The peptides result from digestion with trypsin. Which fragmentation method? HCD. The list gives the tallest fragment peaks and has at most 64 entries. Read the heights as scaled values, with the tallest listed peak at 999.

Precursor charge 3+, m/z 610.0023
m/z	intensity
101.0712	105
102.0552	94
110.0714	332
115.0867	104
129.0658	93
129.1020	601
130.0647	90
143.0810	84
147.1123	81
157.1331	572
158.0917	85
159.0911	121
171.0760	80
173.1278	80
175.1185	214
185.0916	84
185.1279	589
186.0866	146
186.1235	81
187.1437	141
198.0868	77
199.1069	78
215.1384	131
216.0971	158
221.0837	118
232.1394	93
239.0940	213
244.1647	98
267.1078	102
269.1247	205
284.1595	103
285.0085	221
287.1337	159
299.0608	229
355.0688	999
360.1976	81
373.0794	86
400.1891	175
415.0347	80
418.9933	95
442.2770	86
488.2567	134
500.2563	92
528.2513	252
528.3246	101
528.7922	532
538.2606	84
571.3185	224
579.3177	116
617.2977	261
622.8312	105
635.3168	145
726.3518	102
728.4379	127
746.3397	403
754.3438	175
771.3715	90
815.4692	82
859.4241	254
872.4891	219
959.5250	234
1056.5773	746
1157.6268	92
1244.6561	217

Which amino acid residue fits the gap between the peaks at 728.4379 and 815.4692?
Delta = 87.0313; match: serine (S) (residue mass 87.0320).

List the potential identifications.
LAANTLSTPSGSSLQRPK
Confidence in the match: 99%

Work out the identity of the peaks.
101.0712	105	imm Q
102.0552	94	unassigned
110.0714	332	unassigned
115.0867	104	unassigned
129.0658	93	unassigned
129.1020	601	y1-H2O
130.0647	90	unassigned
143.0810	84	unassigned
147.1123	81	y1
157.1331	572	a2
158.0917	85	unassigned
159.0911	121	unassigned
171.0760	80	unassigned
173.1278	80	unassigned
175.1185	214	unassigned
185.0916	84	unassigned
185.1279	589	b2
186.0866	146	unassigned
186.1235	81	unassigned
187.1437	141	unassigned
198.0868	77	unassigned
199.1069	78	unassigned
215.1384	131	unassigned
216.0971	158	unassigned
221.0837	118	unassigned
232.1394	93	unassigned
239.0940	213	unassigned
244.1647	98	y2
267.1078	102	unassigned
269.1247	205	internal ANT-H2O
284.1595	103	unassigned
285.0085	221	unassigned
287.1337	159	internal ANT
299.0608	229	unassigned
355.0688	999	unassigned
360.1976	81	unassigned
373.0794	86	unassigned
400.1891	175	unassigned
415.0347	80	unassigned
418.9933	95	unassigned
442.2770	86	unassigned
488.2567	134	unassigned
500.2563	92	unassigned
528.2513	252	unassigned
528.3246	101	y4
528.7922	532	y10²⁺
538.2606	84	unassigned
571.3185	224	unassigned
579.3177	116	y11²⁺
617.2977	261	unassigned
622.8312	105	y12²⁺
635.3168	145	unassigned
726.3518	102	unassigned
728.4379	127	y6
746.3397	403	unassigned
754.3438	175	unassigned
771.3715	90	unassigned
815.4692	82	y7
859.4241	254	unassigned
872.4891	219	y8
959.5250	234	y9
1056.5773	746	y10
1157.6268	92	y11
1244.6561	217	y12

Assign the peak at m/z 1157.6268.
m/z: 1157.6268 | Ion: y11 | Description: the last 11 residues (TPSGSSLQRPK), charge 1+

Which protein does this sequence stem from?
Biorientation of chromosomes in cell division protein 1-like 1 (BOD1L1, Q8NFC6), residues 1089 to 1106.

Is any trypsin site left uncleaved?
No, none.